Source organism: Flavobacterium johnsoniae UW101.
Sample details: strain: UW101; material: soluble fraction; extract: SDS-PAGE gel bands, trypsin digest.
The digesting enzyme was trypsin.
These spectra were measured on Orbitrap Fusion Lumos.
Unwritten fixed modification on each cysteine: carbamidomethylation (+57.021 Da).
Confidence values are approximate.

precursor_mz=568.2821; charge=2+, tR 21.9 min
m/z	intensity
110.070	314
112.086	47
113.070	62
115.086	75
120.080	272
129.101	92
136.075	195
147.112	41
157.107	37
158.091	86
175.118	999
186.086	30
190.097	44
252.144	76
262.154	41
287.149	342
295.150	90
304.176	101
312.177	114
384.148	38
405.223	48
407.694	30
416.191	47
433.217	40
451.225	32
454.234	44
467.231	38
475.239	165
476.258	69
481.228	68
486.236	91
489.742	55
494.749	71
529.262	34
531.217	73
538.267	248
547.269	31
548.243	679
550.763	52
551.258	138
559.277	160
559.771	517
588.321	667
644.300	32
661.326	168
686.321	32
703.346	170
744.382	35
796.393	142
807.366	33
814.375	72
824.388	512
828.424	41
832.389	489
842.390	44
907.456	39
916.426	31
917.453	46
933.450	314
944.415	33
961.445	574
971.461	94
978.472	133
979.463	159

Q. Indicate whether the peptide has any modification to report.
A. Nope.

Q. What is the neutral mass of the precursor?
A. (m/z − 1.00728) × 2 = 1134.550 Da.

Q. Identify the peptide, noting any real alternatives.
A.
1. FREDLYHR [0.99]

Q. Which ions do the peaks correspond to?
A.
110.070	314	imm(H)
112.086	47	imm(R-NH3)
113.070	62	n/a
115.086	75	n/a
120.080	272	imm(F)
129.101	92	n/a
136.075	195	imm(Y)
147.112	41	n/a
157.107	37	y(1)-H2O
158.091	86	y(1)-NH3
175.118	999	y(1)
186.086	30	n/a
190.097	44	n/a
252.144	76	n/a
262.154	41	n/a
287.149	342	b(2)-NH3
295.150	90	y(2)-NH3
304.176	101	b(2)
312.177	114	y(2)
384.148	38	n/a
405.223	48	a(3)
407.694	30	y(6)-H2O 2+
416.191	47	b(3)-NH3
433.217	40	b(3)
451.225	32	n/a
454.234	44	n/a
467.231	38	n/a
475.239	165	y(3)
476.258	69	n/a
481.228	68	b(7) 2+
486.236	91	y(7)-NH3 2+
489.742	55	n/a
494.749	71	y(7) 2+
529.262	34	n/a
531.217	73	b(4)-NH3
538.267	248	n/a
547.269	31	n/a
548.243	679	b(4)
550.763	52	n/a
551.258	138	n/a
559.277	160	precursor-H2O 2+
559.771	517	precursor-NH3 2+
588.321	667	y(4)
644.300	32	b(5)-NH3
661.326	168	b(5)
686.321	32	y(5)-NH3
703.346	170	y(5)
744.382	35	n/a
796.393	142	a(6)
807.366	33	b(6)-NH3
814.375	72	y(6)-H2O
824.388	512	b(6)
828.424	41	n/a
832.389	489	y(6)
842.390	44	n/a
907.456	39	n/a
916.426	31	n/a
917.453	46	n/a
933.450	314	a(7)
944.415	33	b(7)-NH3
961.445	574	b(7)
971.461	94	y(7)-NH3
978.472	133	n/a
979.463	159	n/a

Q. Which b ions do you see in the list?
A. b2, b3, b4, b5, b6 and b7.

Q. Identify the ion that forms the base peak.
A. The ion at m/z 175.118 is y(1), corresponding to the last residue (R), charge 1+.

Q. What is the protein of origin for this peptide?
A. Two component, sigma54 specific, transcriptional regulator, Fis family (Fjoh_0638, A5FM99), residues 301 to 308; it is shared, with other genes numbering 1.

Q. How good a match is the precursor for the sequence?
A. Expected m/z 568.2858; deviation -6.5 ppm.